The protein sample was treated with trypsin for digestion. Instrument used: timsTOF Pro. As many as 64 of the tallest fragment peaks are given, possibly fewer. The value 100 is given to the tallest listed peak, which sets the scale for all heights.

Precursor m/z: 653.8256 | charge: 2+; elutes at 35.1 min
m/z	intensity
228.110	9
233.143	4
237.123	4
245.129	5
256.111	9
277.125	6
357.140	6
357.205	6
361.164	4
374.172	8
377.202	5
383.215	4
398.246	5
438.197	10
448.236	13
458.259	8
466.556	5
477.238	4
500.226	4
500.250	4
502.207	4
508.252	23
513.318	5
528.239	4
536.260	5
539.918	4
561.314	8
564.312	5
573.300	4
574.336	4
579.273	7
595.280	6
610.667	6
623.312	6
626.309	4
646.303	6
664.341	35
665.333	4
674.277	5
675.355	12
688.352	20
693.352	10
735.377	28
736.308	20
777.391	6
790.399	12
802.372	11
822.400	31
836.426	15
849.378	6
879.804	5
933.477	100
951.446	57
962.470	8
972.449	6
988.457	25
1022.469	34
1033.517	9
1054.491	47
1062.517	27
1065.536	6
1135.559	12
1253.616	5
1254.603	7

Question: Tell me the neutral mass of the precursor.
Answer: 1305.637 Da, obtained as 2 × (m/z − 1.00728).

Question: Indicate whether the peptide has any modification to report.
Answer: No reportable modification.

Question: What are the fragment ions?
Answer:
508.252: y4
664.341: y6 +GV
735.377: y7 +A
836.426: y8 +T
933.477: y9 +P
1062.517: y10 +E
245.129: b2 +MI
374.172: b3 +E
573.300: internal-PTAGVF

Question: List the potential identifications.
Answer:
1. MIEPTAGVFEGR [0.99]

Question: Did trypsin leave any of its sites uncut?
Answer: No missed cleavages.

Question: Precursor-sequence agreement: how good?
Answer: We calculate m/z 653.8266, so the error is -1.6 ppm.

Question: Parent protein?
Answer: Short-chain acyl-CoA hydrolase (CCNA_03342, A0A0H3CC32), residues 1 to 12.